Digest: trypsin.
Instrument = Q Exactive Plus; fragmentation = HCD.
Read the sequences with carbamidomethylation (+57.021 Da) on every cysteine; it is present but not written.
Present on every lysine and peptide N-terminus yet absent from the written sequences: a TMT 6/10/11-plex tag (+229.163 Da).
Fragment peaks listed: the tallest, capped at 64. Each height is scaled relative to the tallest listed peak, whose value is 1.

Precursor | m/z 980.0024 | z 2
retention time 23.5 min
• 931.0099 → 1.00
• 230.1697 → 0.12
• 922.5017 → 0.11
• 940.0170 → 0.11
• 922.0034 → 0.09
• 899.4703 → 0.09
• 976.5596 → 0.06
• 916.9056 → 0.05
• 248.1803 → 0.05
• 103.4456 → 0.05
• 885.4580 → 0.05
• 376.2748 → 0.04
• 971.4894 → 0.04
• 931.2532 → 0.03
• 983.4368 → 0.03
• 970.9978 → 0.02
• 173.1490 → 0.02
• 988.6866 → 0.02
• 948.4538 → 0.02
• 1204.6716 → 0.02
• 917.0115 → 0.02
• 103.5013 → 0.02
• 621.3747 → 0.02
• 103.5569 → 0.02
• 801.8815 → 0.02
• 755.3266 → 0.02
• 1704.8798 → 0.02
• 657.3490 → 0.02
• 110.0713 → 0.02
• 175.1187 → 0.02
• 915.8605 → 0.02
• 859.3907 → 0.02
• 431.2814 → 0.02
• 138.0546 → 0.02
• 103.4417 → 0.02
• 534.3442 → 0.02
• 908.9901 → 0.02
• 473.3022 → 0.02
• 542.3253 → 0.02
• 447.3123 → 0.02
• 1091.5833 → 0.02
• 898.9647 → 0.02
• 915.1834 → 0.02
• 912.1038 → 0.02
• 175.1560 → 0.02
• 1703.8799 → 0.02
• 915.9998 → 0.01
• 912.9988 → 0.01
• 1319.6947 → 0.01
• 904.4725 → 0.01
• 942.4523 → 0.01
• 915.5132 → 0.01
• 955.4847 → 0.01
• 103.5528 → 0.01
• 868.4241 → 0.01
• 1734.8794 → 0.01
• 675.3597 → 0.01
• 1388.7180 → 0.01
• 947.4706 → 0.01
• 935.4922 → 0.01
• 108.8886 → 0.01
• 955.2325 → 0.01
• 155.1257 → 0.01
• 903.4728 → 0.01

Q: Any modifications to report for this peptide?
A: Yes. The peptide carries the following: phosphorylation on S3.

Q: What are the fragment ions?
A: 376.2748 y_1 +K; 447.3123 y_2 +A; 534.3442 y_3 +S; 621.3747 y_4 +S; 976.5596 y_8; 1091.5833 y_9 +D; 1204.6716 y_10 +I; 1319.6947 y_11 +D; 473.3022 b_2 +SR; 755.3266 b_4 +S(+79.97)D; 983.4368 b_6 +ID; 1388.7180 y_12-H3PO4; 542.3253 b_3-H3PO4; 657.3490 b_4-H3PO4; 885.4580 b_6-H3PO4; 931.0099 precursor-H3PO4++; 970.9978 precursor-H2O++; 971.4894 precursor-NH3++; 230.1697 tag ion

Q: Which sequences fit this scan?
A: SRS(+79.97)DIDVNAASSAK [0.95]

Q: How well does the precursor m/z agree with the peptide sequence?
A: Theoretical m/z 980.0011; mass error +1.4 ppm.

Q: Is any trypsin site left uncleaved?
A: Number missed: 1, directly after R2.

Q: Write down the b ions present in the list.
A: b2, b4 and b6.